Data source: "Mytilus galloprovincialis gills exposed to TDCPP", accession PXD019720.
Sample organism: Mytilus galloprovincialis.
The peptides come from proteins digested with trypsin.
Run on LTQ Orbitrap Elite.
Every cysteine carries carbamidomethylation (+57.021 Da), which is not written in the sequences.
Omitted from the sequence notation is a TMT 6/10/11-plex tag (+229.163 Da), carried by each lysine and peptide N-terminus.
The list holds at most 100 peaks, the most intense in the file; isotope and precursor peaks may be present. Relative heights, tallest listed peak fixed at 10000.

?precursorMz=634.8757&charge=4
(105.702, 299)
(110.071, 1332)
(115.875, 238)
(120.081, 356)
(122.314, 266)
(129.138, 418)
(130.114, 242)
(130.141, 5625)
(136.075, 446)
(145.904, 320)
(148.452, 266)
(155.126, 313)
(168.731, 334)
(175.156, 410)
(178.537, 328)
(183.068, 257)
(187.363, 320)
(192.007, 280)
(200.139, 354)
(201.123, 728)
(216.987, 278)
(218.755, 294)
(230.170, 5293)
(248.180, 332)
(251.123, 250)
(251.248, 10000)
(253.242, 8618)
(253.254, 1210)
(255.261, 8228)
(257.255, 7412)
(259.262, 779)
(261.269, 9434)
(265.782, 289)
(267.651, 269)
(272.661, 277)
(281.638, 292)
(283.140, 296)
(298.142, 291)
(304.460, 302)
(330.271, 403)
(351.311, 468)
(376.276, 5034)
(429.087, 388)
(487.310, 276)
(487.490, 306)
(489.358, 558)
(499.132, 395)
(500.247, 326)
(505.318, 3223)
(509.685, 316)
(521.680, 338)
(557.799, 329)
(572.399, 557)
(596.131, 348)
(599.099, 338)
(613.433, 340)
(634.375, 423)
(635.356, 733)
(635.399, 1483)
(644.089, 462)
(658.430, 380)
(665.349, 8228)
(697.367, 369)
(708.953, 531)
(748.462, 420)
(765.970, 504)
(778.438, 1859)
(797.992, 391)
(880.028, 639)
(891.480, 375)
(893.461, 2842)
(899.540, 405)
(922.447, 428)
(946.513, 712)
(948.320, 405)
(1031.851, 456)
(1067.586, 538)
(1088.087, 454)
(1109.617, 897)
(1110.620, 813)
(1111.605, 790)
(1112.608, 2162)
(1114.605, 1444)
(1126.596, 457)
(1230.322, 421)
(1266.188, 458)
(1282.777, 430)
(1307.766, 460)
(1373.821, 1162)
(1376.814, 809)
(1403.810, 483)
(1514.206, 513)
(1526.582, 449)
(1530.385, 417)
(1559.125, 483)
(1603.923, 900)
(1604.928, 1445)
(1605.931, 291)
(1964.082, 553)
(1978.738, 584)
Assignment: KKELETNIDICEK
Confidence: high, 99%
Other candidates: nothing close
Molecular formula: C100[13C]16H198N22[15N]4O33S | Precursor error: -0.7 ppm | Intensity explained: 29% | Cleavages seen: 8 of 12 | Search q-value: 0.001 | Protein: Dynein axonemal heavy chain 7 (MGAL_10B059751, A0A8B6GAC6) | Species: Mytilus galloprovincialis | Neutral mass: 2535.474 Da | Order not fixed by the main ion series: K1-E5
Assignments: 129.138 (reporter); 130.141 (reporter); 230.170 (whole tag); 376.276 (y1); 487.310 (y2-H2O); 505.318 (y2); 658.430 (b5^2); 665.349 (y3); 708.953 (b6^2); 765.970 (b7^2); 778.438 (y4); 880.028 (b9^2); 893.461 (y5)